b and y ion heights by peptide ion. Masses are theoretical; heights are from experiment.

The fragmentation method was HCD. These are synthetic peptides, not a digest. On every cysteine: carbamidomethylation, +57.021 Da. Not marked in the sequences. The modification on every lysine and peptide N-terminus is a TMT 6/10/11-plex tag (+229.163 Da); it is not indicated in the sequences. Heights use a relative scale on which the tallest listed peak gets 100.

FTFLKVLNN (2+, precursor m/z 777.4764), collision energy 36
133.061,3 [y_1]
247.104,9 [y_2]
360.188,4 [y_3]
377.239,56 [b_1]
478.286,27 [b_2]
548.352,82 [b_5^2+]
597.886,100 [b_6^2+]
625.355,35 [b_3]
654.428,77 [b_7^2+]
711.450,71 [b_8^2+]
738.439,34 [b_4]
816.514,17 [y_5]
929.598,14 [y_6]
1095.697,8 [b_5]
1177.714,14 [y_8]

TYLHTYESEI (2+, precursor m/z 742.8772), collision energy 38
132.102,3 [y_1]
331.218,11 [b_1]
423.240,74 [b_5^2+]
494.281,43 [b_2]
504.771,13 [b_6^2+]
569.293,22 [b_7^2+]
607.365,100 [b_3]
612.809,8 [b_8^2+]
744.424,28 [b_4]
845.472,10 [b_5]
1008.535,3 [b_6]
1137.578,2 [b_7]

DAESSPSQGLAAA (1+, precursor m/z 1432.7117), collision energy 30
345.197,23 [b_1]
416.234,13 [b_2]
530.293,2 [y_6]
545.277,45 [b_3]
632.309,35 [b_4]
714.378,42 [y_8]
719.341,100 [b_5]
801.410,7 [y_9]
816.394,4 [b_6]
888.442,2 [y_10]
903.426,27 [b_7]
1017.485,1 [y_11]
1031.484,55 [b_8]
1088.522,43 [y_12]
1201.590,76 [b_10]
1272.627,74 [b_11]
1343.664,63 [b_12]

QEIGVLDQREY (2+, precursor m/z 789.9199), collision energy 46
182.081,10 [y_1]
311.124,1 [y_2]
358.229,61 [b_1]
467.225,10 [y_3]
487.271,100 [b_2]
595.283,74 [y_4]
600.355,27 [b_3]
657.377,90 [b_4]
710.310,3 [y_5]
756.445,25 [b_5]
823.394,1 [y_6]
869.529,4 [b_6]
979.484,4 [y_8]
984.556,8 [b_7]
1092.568,3 [y_9]
1221.611,2 [y_10]

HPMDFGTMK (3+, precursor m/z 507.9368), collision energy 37
184.118,3 [b_1^2+]
232.645,11 [b_2^2+]
254.162,1 [y_2^2+]
298.165,4 [b_3^2+]
304.686,1 [y_3^2+]
355.678,56 [b_4^2+]
367.229,100 [b_1]
376.276,50 [y_1]
429.212,3 [b_5^2+]
457.723,8 [b_6^2+]
464.282,8 [b_2]
507.316,55 [y_2]
595.322,8 [b_3]
608.364,17 [y_3]
665.385,32 [y_4]
710.349,32 [b_4]
812.454,9 [y_5]
857.418,2 [b_5]
914.439,3 [b_6]
927.481,9 [y_6]
1015.487,1 [b_7]
1058.521,1 [y_7]

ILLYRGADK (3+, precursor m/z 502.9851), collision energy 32
343.254,32 [b_1]
376.276,95 [y_1]
388.235,2 [y_5^2+]
444.797,55 [b_5^2+]
456.338,45 [b_2]
469.766,5 [y_6^2+]
491.303,50 [y_2]
508.826,5 [b_7^2+]
526.309,8 [y_7^2+]
562.340,18 [y_3]
566.340,100 [b_8^2+]
569.422,80 [b_3]
582.851,58 [y_8^2+]
619.361,95 [y_4]
732.486,25 [b_4]

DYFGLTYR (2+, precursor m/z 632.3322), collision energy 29
175.119,100 [y_1]
338.182,12 [y_2]
345.197,79 [b_1]
439.230,6 [y_3]
508.260,24 [b_2]
552.314,4 [y_4]
609.336,22 [y_5]
655.329,24 [b_3]
712.350,46 [b_4]
756.404,19 [y_6]
825.434,53 [b_5]
919.467,47 [y_7]
926.482,45 [b_6]
1089.545,13 [b_7]

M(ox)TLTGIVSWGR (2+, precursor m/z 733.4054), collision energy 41
175.119,67 [y_1]
232.140,19 [y_2]
377.206,10 [b_1]
418.220,21 [y_3]
438.240,4 [y_8^2+]
478.253,7 [b_2]
505.252,22 [y_4]
591.337,5 [b_3]
604.320,16 [y_5]
692.385,18 [b_4]
717.404,7 [y_6]
749.406,18 [b_5]
774.426,41 [y_7]
862.491,11 [b_6]
875.473,28 [y_8]
961.559,2 [b_7]
988.557,100 [y_9]
1048.591,2 [b_8]
1089.605,38 [y_10]

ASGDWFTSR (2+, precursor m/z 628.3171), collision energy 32
175.119,33 [y_1]
262.151,3 [y_2]
301.207,12 [b_1]
388.239,3 [b_2]
445.261,3 [b_3]
510.267,4 [y_4]
560.288,100 [b_4]
696.346,99 [y_5]
746.367,43 [b_5]
868.395,9 [y_7]
893.435,26 [b_6]
955.427,23 [y_8]
994.483,13 [b_7]
1081.515,13 [b_8]

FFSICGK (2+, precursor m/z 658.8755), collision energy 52
376.276,13 [y_1]
377.239,100 [b_1]
433.297,20 [y_2]
524.307,38 [b_2]
593.328,26 [y_3]
611.339,25 [b_3]
706.412,4 [y_4]
724.423,2 [b_4]
793.444,2 [y_5]